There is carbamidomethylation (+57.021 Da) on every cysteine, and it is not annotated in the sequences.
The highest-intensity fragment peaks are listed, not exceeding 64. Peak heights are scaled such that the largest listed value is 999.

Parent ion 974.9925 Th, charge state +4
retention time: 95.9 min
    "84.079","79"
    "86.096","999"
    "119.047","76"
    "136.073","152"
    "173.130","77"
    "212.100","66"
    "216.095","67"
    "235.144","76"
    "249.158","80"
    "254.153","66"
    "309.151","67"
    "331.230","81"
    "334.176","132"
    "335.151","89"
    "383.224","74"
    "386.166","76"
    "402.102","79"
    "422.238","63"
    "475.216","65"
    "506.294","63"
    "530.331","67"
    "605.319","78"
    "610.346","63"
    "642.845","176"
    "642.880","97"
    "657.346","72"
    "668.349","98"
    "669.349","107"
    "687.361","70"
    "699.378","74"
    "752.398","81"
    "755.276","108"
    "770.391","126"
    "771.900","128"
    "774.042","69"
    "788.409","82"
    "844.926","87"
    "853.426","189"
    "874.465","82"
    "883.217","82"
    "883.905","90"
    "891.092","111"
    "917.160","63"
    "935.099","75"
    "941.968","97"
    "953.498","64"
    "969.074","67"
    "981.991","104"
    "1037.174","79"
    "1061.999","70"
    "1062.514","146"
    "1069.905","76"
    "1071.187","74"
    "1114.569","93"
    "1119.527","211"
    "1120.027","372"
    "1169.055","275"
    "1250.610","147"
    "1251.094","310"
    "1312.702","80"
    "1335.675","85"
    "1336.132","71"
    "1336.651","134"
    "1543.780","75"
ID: IASQTSVTPAASIGLYVDCGSIYETPVSFGASHLLER - 90%
Precursor error: +2.7 ppm
Explained intensity: 52%
Bonds covered: 13 of 36
Source protein: Complex III subunit II (a-MPP, Q948V5)
Interpreted peaks:
immonium L/I: 86.096
immonium Y: 136.073
int SQ: 216.095
b(3)-H2O: 254.153
int GLY: 334.176
y(4): 530.331
b(7)-H2O: 669.349
b(7): 687.361
b(8)-H2O: 770.391
y(14)++: 771.900
b(8): 788.409
y(15)-NH3++: 844.926
y(15)++: 853.426
y(17)++: 953.498
y(18)++: 981.991
y(29)+++: 1037.174
y(19)++: 1061.999
b(12): 1114.569
y(20)++: 1119.527
y(20)++ 13C: 1120.027
y(21)++: 1169.055
y(22)++: 1250.610
y(12): 1312.702
b(16)-NH3: 1543.780

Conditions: The sample material stems from Morus alba. Conditions of this sample: material: suspension culture cells; extract: total protein, phenol extraction, tryptic digest; time: 48 h. Proteins were cut into peptides with trypsin. Precursors were fragmented using CID; instrument: 6550 iFunnel Q-TOF LC/MS.